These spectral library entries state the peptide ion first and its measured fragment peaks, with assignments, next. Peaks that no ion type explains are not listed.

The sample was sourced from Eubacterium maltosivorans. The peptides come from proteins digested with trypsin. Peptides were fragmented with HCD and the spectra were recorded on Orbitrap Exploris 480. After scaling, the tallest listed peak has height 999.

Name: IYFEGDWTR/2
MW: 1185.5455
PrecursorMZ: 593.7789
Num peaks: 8
136.075 383 imm Y
249.159 507 a2
277.155 160 b2
462.239 209 y3
634.290 340 y5
763.335 296 y6
910.403 999 y7
1073.469 212 y8
Chance of being right: 0.99

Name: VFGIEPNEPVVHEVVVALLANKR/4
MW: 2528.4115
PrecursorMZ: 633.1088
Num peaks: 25
120.081 855 imm F
143.118 428 int. GI-CO
171.113 308 int. GI
212.102 226 int. PN
219.149 992 a2
247.144 399 b2
300.153 141 int. GIE
304.166 454 b3
341.146 265 int. EPN
488.295 310 y4
548.668 152 y15^3
601.376 367 y5
662.048 771 y18^3
674.910 277 y12^2
714.465 127 y6
785.498 256 y7
822.500 999 y15^2
878.013 164 y16-H2O^2
884.574 329 y8
887.025 191 y16^2
944.058 141 y17^2
983.636 278 y9
992.570 854 y18^2
1048.073 173 b20-H2O^2
1082.702 170 y10
Chance of being right: 0.99